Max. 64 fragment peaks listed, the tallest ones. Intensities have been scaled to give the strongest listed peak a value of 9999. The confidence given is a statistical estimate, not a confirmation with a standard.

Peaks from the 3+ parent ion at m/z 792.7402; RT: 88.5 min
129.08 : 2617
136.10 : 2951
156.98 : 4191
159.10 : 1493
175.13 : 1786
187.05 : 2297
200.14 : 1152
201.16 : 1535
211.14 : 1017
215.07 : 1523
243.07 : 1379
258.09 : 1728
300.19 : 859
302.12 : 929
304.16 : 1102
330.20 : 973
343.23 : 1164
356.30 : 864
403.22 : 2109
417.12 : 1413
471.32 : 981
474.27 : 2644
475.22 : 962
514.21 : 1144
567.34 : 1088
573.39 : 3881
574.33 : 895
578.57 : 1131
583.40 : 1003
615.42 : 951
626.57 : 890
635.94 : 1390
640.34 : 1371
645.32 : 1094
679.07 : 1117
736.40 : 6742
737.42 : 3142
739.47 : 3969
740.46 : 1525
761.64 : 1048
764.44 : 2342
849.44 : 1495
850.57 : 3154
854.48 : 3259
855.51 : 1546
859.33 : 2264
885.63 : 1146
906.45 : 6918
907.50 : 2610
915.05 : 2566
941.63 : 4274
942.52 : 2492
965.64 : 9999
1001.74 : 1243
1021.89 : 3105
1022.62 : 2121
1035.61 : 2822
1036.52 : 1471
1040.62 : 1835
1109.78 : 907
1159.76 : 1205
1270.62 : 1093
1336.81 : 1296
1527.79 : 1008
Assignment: ALARDLVDSVDDAEGLYVAVER
Assignment confidence: high
Modifications: none
Error: +0.8 ppm
Explained intensity: 58%
Bonds covered: 16 of 21
Protein match: Beclin 1-associated autophagy-related key regulator (Atg14, Q8CDJ3)
Taxon: Mus musculus
Observed mass: 2375.199 Da
Peaks accounted for: 136.10 [imm(Y)] | 156.98 [y1-H2O or a2] | 175.13 [y1] | 304.16 [y2] | 403.22 [y3] | 471.32 [b9++] | 474.27 [y4] | 475.22 [y4 isotope] | 573.39 [y5] | 574.33 [y5 isotope] | 578.57 [b11++] | 635.94 [b12++] | 640.34 [b6] | 736.40 [y6] | 737.42 [y6 isotope] | 739.47 [b7] | 740.46 [b7 isotope] | 764.44 [b15++] | 849.44 [y7] | 854.48 [b8] | 855.51 [b8 isotope] | 906.45 [y8] | 907.50 [y8 isotope] | 941.63 [b9] | 942.52 [b9 isotope] | 1022.62 [b10-H2O] | 1035.61 [y9] | 1036.52 [y9 isotope] | 1040.62 [b10] | 1270.62 [b12] | 1527.79 [b15]

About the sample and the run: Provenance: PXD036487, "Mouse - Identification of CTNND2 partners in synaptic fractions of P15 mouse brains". This sample is of Mus musculus origin. Brain subcellular fractionation gave CHAPS-solubilised synaptic membranes; co-IP used anti-CTNND2 or IgG cross-linked to protein G magnetic beads; on-bead trypsin/LysC digestion; C18 StageTip desalting; LC-MS/MS on an Orbitrap Fusion. The sample: strain: Swiss; material: brain synaptic membrane fraction; time: postnatal day 15. Digestion: trypsin. Measured on Orbitrap Fusion (HCD). Fragment masses are of low resolution, good to about 0.5 m/z.